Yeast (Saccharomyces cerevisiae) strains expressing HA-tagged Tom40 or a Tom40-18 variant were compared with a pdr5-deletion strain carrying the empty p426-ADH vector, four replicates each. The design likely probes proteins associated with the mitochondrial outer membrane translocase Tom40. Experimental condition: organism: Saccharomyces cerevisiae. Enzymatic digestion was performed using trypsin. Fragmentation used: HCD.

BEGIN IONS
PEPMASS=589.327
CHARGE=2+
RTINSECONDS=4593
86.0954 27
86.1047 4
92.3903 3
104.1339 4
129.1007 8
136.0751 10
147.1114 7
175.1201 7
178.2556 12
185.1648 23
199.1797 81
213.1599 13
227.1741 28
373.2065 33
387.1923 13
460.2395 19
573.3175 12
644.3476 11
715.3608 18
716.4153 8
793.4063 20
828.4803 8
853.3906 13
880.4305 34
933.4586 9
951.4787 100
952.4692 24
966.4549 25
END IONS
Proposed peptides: {"LIASGYLSPEK": "very high"}
Modifications: none
Chemical formula: C54H88N12O17
Intensity explained: 67%
Identified fragments:
  147.1114 y1
  373.2065 y3
  460.2395 y4
  573.3175 y5
  793.4063 y7
  880.4305 y8
  951.4787 y9
  227.1741 b2
  129.1007 y1-H2O
  933.4586 y9-H2O
  199.1797 a2
  86.0954 imm(L/I)
  136.0751 imm(Y)